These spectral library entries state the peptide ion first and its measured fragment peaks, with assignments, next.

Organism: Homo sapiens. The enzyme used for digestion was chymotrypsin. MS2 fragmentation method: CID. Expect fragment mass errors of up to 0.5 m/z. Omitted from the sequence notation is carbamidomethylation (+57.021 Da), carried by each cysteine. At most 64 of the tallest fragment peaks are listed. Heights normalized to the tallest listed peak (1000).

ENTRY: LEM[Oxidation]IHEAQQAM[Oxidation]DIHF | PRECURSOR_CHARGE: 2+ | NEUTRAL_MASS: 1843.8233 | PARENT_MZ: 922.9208
Peak m/z,Intensity,Annotation
303.1,220,y2
416.2,158,y3
673.4,119,
749.2,119,y6
752.5,114,
757.3,107,
769.5,296,
770.4,99,
773.5,108,
776.4,173,
779.1,120,
781.3,103,
784.3,103,
790.6,122,
795.1,109,
802.1,456,y13 2+
808.4,300,
813.6,293,
817.1,129,
829.1,112,
831.8,240,
833.4,119,
834.2,155,
838.4,185,
840.4,672,b7
842.8,98,
846.5,160,
859.0,380,
870.1,211,
873.7,286,
876.3,111,
878.4,299,
882.1,292,
883.2,167,
887.0,196,
889.1,233,
890.9,1000,
892.5,383,
894.1,111,
903.6,184,
904.7,674,
906.5,141,
907.9,112,
913.9,243,prec-H2O 2+
914.6,151,
961.5,145,
968.3,102,b8
997.4,136,
999.8,116,
1011.0,155,
1012.1,227,
1043.1,113,
1075.3,163,
1078.5,101,b9-H2O
1079.4,101,b9-NH3
1080.5,118,
1096.5,206,b9
1103.0,133,
1205.5,102,y10
1209.9,149,
1342.5,167,y11
1365.6,138,
1429.6,208,b12
1542.7,141,b13
Match confidence: high

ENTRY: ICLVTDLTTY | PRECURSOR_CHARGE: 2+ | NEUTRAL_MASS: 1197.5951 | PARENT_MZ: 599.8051
Peak m/z,Intensity,Annotation
182.1,183,y1
203.1,33,
233.2,43,
283.1,229,y2
284.1,50,
366.3,30,
384.3,319,y3
388.2,73,
429.3,31,
435.2,54,
486.3,74,b4
487.3,383,
488.2,43,
497.3,248,y4
498.2,69,y4 13C
500.6,315,
501.4,123,
509.7,34,
534.8,43,
540.4,45,
556.5,30,
569.5,57,
570.4,57,
582.4,1000,
588.3,147,
589.2,48,
590.6,75,
591.4,597,
592.5,31,
612.3,86,y5
613.4,44,y5 13C
628.1,35,
639.3,50,
671.6,32,
672.4,33,
682.5,39,
696.6,31,
702.3,50,b6
703.3,288,
704.3,85,
713.4,376,y6
714.2,109,y6 13C
715.3,36,
733.7,38,
769.7,177,
770.4,52,
798.3,71,
799.2,37,
812.3,35,y7
815.4,80,b7
816.5,330,
817.4,97,
826.2,37,
899.4,68,
900.5,31,
916.6,46,b8
917.4,294,
918.5,99,
967.5,33,
1000.5,188,b9-NH3
1001.5,77,b9-NH3 13C
1017.6,31,b9
1018.5,322,
1019.5,68,
Match confidence: high